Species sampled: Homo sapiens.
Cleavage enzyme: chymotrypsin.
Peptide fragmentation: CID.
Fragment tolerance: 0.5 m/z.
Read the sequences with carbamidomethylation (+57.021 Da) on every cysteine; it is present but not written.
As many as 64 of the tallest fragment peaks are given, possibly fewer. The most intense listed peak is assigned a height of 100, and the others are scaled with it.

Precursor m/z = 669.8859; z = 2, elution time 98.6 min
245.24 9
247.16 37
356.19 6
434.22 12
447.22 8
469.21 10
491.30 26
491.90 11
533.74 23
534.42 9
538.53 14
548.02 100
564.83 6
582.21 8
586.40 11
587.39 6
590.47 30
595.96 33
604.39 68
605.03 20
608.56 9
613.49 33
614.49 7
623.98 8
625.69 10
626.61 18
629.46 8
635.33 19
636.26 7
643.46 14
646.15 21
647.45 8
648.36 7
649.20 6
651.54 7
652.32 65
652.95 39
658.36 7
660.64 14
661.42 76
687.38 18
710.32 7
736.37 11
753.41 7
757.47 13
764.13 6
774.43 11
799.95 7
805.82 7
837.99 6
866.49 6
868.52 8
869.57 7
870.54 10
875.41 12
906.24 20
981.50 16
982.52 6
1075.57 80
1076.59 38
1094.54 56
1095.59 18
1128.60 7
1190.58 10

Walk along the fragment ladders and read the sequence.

Neutral precursor mass: 1337.757 Da, from m/z 669.8859 at charge 2+.

Take water plus a proton (19.018) as the start and read the y series from the C-terminus:
y2 245.24: +226.22 = a gap consistent with E + P, or L/I + L/I
y ion 629.46: +384.22 = an unassigned stretch
y ion 757.47: +128.01 = K/Q
y ion 870.54: +113.07 = L/I
y ion 1128.60: +258.06 = possibly E + E
Between the last y ion and the whole peptide (MH+): 210.16 = a gap consistent with L/I + P

With a proton (1.007) as the starting point, the b ladder from the N-terminus reads:
b ion 469.21: +468.20 = an unassigned stretch
b ion 582.21: +113.00 = L/I
b ion 710.32: +128.11 = K/Q
b ion 866.49: +156.17 = R
b ion 981.50: +115.01 = D
b ion 1094.54: +113.04 = L/I
From the last b ion up to MH+ less water: 226.21 = a gap consistent with E + P, or L/I + L/I

Result: [gap 210.16][gap 258.06]L(K/Q)RDL[gap 226.22], incomplete where a mass is shown. Mass does not tell L from I, so L stands for either.

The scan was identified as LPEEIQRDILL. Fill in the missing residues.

Gap 210.16 -> LP (210.137)
Gap 258.06 -> EE (258.085)
Gap 226.22 -> LL (226.168)
Peptide mass: 1337.755 Da (calculated).

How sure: confident
Assigned peaks:
245.24: y(2)+
469.21: b(4)+
491.30: b(8)++ or y(8)-H2O++
548.02: b(9)++
564.83: y(9)++
582.21: b(5)+
604.39: b(10)++ or y(10)-H2O++
613.49: y(10)++
629.46: y(5)+
710.32: b(6)+
757.47: y(6)+
866.49: b(7)+
870.54: y(7)+
981.50: b(8)+
1094.54: b(9)+
1095.59: b(9)+ isotope
1128.60: y(9)+
1190.58: b(10)-NH3+